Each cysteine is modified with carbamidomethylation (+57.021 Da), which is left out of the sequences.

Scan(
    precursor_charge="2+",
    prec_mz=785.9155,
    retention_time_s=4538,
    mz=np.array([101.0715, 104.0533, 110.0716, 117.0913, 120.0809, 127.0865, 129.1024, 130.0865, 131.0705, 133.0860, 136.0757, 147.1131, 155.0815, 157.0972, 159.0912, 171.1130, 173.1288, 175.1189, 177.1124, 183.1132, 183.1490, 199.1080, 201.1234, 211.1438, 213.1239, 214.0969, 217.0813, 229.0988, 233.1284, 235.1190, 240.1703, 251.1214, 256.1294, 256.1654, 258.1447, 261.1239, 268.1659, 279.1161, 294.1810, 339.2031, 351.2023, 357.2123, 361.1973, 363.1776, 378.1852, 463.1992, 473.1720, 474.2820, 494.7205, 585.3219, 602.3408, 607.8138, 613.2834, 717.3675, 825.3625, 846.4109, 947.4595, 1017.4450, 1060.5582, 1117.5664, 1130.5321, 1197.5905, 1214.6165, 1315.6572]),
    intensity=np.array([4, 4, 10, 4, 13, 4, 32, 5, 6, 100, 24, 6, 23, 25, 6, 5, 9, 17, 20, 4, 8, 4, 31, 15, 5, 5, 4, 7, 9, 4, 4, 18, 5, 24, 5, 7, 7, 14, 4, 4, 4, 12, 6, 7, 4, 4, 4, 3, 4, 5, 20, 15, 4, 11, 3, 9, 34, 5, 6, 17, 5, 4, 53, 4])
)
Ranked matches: {"GVVTPGITEDQLWR": 0.99}
Modifications: none
Chemical formula: C70H111N19O22
Share of listed intensity explained: 53%
Protein match: Sideroflexin-3 (SFXN3, Q9BWM7)
Location: 56-69
Residues whose order the peaks leave open: G1-V2, G6-I7
Assigned peaks: 101.0715 is immonium Q, 127.0865 is internal-PG-CO, 129.1024 is a(2), 155.0815 is internal-PG, 157.0972 is b(2), 159.0912 is immonium W, 171.1130 is internal-GI, 173.1288 is internal-VT-CO, 175.1189 is y(1), 183.1132 is internal-VT-H2O, 199.1080 is internal-TP, 201.1234 is internal-VT, 256.1294 is internal-TPG, 256.1654 is b(3), 268.1659 is internal-PGI, 339.2031 is b(4)-H2O, 357.2123 is b(4), 361.1973 is y(2), 474.2820 is y(3), 602.3408 is y(4), 607.8138 is y(10)(2+), 613.2834 is internal-PGITED, 717.3675 is y(5), 846.4109 is y(6), 947.4595 is y(7), 1117.5664 is y(9), 1197.5905 is y(10)-NH3, 1214.6165 is y(10), 1315.6572 is y(11)

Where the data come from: Sample species: Homo sapiens. The sample: material: primary macrophages; treatment: uninfected; time: 6 h; extract: phosphopeptide enrichment (iron affinity); method: Q Exactive positive DDA top10 HCD, 110 min gradient. The peptide ions were fragmented by HCD.